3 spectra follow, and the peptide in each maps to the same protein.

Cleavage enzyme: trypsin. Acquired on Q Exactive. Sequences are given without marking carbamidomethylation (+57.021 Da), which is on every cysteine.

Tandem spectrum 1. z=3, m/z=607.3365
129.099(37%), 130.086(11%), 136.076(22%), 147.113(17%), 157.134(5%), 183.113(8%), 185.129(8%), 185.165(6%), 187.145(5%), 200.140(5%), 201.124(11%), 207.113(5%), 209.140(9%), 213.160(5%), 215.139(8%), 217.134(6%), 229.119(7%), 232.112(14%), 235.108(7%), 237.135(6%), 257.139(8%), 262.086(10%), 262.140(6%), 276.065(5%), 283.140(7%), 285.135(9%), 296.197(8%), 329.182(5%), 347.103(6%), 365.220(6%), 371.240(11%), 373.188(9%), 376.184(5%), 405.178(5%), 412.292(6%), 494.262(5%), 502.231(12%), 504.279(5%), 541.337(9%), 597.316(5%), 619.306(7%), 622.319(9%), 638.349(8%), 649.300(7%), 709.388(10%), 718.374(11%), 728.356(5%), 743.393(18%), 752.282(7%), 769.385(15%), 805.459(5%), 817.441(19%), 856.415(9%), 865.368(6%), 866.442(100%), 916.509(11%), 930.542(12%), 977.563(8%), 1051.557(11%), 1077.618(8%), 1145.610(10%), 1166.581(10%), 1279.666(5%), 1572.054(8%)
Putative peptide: KALVELDGKPFQEFAK
P(correct): 99%
Fragment ions: 130.09 is y1-NH3 | 147.11 is y1 | 183.11 is y3 2+ | 200.14 is b2 | 201.12 is y2-NH3 | 296.20 is b3-NH3 | 365.22 is y3 | 373.19 is internal-PFQ | 405.18 is internal-FQE | 412.29 is b4 | 494.26 is y4 | 502.23 is internal-PFQE | 541.34 is b5 | 622.32 is y5 | 649.30 is internal-PFQEF | 769.39 is y6 | 866.44 is y7 | 1051.56 is y9 | 1166.58 is y10 | 1279.67 is y11
Probably co-isolated: TCVTLVTQVVVDKNDK [z=3] - 262.09 is b2 | 262.14 is y2 | 376.18 is y3 | 504.28 is y4 | 619.31 is y5 | 718.37 is y6 | 817.44 is y7 | 916.51 is y8 | 1145.61 is y10

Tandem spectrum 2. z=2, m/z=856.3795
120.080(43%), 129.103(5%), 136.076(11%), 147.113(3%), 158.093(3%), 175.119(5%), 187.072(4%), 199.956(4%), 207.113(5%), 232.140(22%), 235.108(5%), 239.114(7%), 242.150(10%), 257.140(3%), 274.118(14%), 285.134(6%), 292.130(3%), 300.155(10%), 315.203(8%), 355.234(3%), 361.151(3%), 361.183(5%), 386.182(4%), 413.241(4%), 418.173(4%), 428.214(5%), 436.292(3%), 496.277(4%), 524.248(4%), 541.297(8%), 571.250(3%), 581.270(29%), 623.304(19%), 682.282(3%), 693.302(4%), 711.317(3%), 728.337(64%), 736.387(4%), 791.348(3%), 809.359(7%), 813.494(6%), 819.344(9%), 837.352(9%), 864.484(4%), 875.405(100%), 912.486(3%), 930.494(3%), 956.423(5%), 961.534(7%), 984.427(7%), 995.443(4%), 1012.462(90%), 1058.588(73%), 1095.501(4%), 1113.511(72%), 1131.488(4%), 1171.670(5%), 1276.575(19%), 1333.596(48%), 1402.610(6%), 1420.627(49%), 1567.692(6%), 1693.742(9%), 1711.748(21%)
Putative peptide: GSFSGYTHFFGYEGR
P(correct): 99%
Fragment ions: 120.08 is imm(F) | 136.08 is imm(Y) | 158.09 is y1-NH3 | 175.12 is y1 | 207.11 is internal-SF-CO | 232.14 is y2 | 235.11 is internal-SF | 239.11 is internal-TH | 257.14 is internal-HF-CO | 274.12 is b3-H2O | 285.13 is internal-HF | 292.13 is b3 | 361.15 is b4-H2O | 361.18 is y3 | 386.18 is internal-THF | 418.17 is b5-H2O | 524.25 is y4 | 581.27 is y5 | 682.28 is b7-H2O | 711.32 is y6-NH3 | 728.34 is y6 | 809.36 is a8 | 819.34 is b8-H2O | 837.35 is b8 | 875.41 is y7 | 956.42 is a9 | 984.43 is b9 | 995.44 is y8-NH3 | 1012.46 is y8 | 1095.50 is y9-H2O | 1113.51 is y9 | 1131.49 is b10 | 1276.58 is y10 | 1333.60 is y11 | 1402.61 is y12-H2O | 1420.63 is y12 | 1567.69 is y13 | 1711.75 is p
Probably co-isolated: GELQLIPPKLPESYK [z=2] - 147.11 is y1 | 187.07 is b2 | 300.16 is b3 | 428.21 is b4 | 541.30 is b5 | 623.30 is y5 | 736.39 is y6 | 864.48 is y7 | 961.53 is y8 | 1058.59 is y9 | 1171.67 is y10

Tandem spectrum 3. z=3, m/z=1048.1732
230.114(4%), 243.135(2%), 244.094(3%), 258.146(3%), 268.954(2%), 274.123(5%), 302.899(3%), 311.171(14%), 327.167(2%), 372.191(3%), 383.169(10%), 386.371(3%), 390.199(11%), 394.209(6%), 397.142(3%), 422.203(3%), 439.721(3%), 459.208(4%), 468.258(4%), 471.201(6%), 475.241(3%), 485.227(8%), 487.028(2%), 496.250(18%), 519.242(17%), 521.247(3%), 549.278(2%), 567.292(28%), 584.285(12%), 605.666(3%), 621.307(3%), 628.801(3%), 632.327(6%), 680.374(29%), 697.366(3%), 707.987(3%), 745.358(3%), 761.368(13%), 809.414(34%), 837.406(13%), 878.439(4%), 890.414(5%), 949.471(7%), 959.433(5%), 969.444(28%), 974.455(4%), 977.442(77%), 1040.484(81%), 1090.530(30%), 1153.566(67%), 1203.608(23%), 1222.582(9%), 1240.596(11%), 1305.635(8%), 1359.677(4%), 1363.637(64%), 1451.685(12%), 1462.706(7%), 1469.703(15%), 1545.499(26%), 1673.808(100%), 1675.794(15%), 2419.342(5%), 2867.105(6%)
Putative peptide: SASHIALECALSTQPNVCLISEEIENEK
P(correct): 99%
Fragment ions: 230.11 is internal-TQ | 243.14 is internal-LE | 244.09 is internal-EN | 258.15 is y2-H2O | 274.12 is internal-CL | 311.17 is internal-PNV | 327.17 is internal-TQP | 372.19 is y3-H2O | 383.17 is b4 | 390.20 is y3 | 459.21 is internal-ISEE | 468.26 is a5 | 471.20 is internal-PNVC | 485.23 is b9 2+ | 496.25 is b5 | 519.24 is y4 | 549.28 is b6-H2O | 567.29 is b6 | 584.29 is internal-PNVCL | 632.33 is y5 | 680.37 is b7 | 697.37 is internal-PNVCLI | 761.37 is y6 | 809.41 is b8 | 837.41 is y14 2+ | 890.41 is y7 | 959.43 is y8-H2O | 969.44 is b9 | 977.44 is y8 | 1040.48 is b10 | 1090.53 is y9 | 1153.57 is b11 | 1203.61 is y10 | 1222.58 is b12-H2O | 1240.60 is b12 | 1363.64 is y11 | 1451.69 is b14-H2O | 1462.71 is y12 | 1469.70 is b14 | 1673.81 is y14

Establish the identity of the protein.
Pyrophosphate--fructose 6-phosphate 1-phosphotransferase (pfp, A0A0B7GS32, Treponema phagedenis).

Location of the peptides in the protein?
SASHIALECALSTQPNVCLISEEIENEK (253-280), GSFSGYTHFFGYEGR (414-428), KALVELDGKPFQEFAK (498-513).

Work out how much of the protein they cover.
11% coverage, from 59 of 555 residues.